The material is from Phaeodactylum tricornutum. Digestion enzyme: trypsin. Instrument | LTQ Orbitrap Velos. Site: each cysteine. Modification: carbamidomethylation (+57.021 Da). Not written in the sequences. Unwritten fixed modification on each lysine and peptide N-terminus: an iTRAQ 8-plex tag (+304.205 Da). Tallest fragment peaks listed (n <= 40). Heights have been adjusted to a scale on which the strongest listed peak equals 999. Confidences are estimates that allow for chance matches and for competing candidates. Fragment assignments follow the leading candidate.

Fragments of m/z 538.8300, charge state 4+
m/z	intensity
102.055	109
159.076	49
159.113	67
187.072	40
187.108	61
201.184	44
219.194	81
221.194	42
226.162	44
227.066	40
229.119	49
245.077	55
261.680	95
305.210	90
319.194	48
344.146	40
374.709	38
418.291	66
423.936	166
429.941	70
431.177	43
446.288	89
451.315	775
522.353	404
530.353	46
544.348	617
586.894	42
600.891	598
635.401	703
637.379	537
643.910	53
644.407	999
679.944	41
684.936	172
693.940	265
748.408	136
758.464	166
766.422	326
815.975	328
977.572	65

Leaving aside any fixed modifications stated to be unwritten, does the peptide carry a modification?
None to report.

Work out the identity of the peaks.
451.315 y1 +K; 226.162 y1++; 522.353 y2 +A; 261.680 y2++; 637.379 y3 +D; 319.194 y3++; 766.422 y4 +E; 418.291 b1 +I; 446.288 b5++; 544.348 b7++ +PV; 600.891 b8++ +I; 644.407 b9++ +S; 693.940 b10++ +V; 758.464 b11++ +E; 815.975 b12++ +D; 748.408 y4-H2O; 374.709 y4-H2O++; 635.401 b9-H2O++; 684.936 b10-H2O++; 159.076 internal DA-CO; 159.113 internal SV-CO; 187.072 internal DA; 187.108 internal SV; 227.066 internal ED-H2O; 229.119 internal VE; 245.077 internal ED; 344.146 internal VED; 431.177 internal SVED; 102.055 immonium E; 305.210 tag ion

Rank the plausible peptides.
IGFRIPVISVEDAK - near certain

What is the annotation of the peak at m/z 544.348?
Peak m/z 544.348 -> b7++: the first 7 residues (IGFRIPV), charge 2+.